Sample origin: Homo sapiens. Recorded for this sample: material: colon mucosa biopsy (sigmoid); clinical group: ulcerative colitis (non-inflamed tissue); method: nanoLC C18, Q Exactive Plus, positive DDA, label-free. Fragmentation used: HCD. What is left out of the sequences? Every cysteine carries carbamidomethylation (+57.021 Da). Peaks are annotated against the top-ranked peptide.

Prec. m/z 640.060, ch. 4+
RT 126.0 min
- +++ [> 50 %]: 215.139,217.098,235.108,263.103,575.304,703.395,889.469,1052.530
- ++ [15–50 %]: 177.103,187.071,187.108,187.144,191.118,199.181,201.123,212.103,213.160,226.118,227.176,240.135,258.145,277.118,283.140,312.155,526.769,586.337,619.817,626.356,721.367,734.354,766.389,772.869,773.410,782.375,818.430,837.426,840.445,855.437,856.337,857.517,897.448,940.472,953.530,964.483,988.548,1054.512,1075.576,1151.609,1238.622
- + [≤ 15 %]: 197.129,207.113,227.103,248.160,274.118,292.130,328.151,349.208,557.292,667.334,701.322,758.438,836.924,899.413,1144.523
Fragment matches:
* 248.16 = y2
* 349.21 = y3
* 575.30 = y5
* 703.40 = y6
* 818.43 = y7
* 889.47 = y8
* 1052.53 = y9
* 526.77 = y9^2+
* 1151.61 = y10
* 1238.62 = y11
* 619.82 = y11^2+
* 855.44 = y15^2+
* 263.10 = b2
* 557.29 = y5-H2O
* 235.11 = a2
* 240.14 = internal GLS-H2O
* 258.15 = internal GLS
* 328.15 = internal PET
Call: FDVNDEKN(+0.98)WGLSVYADKPETTK - 55%; alternatively FDVN(+0.98)DEKNWGLSVYADKPETTK - 35%; alternatively FDVNDEKNWGLSVYADKPETTK selected as M+1 - 5%
Neutral mass: 2556.211 Da